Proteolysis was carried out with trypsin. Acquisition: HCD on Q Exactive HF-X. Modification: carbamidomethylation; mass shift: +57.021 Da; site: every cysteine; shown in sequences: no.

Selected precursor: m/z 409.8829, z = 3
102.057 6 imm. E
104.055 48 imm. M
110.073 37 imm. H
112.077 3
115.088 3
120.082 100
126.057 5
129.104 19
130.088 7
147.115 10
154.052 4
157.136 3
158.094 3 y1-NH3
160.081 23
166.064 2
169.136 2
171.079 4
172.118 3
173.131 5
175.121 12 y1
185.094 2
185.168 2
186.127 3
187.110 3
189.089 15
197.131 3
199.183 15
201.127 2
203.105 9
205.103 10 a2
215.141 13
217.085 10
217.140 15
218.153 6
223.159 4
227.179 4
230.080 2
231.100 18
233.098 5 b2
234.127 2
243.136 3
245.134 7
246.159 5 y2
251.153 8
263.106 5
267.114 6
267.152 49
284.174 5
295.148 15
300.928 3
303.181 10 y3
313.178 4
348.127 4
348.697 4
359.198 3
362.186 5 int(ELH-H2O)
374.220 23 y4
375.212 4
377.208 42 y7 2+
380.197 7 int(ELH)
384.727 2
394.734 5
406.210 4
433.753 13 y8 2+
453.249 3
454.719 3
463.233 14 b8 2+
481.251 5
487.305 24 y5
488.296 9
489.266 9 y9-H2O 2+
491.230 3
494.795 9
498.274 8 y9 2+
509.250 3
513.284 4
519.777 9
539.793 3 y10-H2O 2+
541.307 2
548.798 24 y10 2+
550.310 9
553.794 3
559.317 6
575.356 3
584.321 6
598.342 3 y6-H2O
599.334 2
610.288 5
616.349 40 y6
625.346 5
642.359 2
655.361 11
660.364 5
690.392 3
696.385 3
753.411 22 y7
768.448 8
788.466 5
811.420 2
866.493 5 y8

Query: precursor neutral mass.
The calculation (m/z − 1.00728) × 3 returns 1226.627 Da.

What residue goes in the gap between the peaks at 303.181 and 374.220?
Spacing 71.039 -> alanine (A), residue mass 71.037.

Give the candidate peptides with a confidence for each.
MTELHEIAGAR
Confidence: 0.99

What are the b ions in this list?
b2 and b8.